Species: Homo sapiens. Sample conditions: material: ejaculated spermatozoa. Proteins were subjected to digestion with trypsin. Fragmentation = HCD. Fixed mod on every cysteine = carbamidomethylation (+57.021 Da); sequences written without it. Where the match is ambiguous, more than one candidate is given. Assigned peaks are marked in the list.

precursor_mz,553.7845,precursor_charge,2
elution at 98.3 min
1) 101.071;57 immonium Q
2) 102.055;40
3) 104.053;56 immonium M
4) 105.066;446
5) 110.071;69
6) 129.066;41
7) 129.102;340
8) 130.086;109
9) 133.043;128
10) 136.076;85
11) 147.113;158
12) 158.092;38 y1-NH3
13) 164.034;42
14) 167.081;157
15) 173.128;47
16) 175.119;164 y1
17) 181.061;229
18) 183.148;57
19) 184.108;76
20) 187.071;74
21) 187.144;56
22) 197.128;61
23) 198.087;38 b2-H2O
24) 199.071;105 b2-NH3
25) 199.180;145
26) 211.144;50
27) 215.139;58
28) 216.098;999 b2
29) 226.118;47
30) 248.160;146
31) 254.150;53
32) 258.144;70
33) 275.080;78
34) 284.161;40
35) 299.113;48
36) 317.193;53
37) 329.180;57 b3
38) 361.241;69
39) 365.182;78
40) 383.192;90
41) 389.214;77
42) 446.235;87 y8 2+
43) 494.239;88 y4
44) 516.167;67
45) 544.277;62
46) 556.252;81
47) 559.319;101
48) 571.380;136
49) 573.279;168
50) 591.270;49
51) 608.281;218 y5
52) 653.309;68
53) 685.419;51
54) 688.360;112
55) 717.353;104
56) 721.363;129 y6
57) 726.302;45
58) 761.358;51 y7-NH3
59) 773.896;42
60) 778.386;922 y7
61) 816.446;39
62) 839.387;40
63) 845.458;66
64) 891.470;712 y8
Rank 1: SQIGLNTMSR
Conf.: near certain, 99%
Elemental formula: C44H79N15O16S; Calculated mass: 1105.5550 Da; Mass error: -0.5 ppm; Intensity explained: 45%; Cleavages seen: 6 of 9; Source protein: Mitochondria-eating protein (SPATA18, Q8TC71); Residues: 515-524; Species: Homo sapiens; Observed mass: 1105.554 Da; Order not fixed by the main ion series: S1-Q2, T7-S9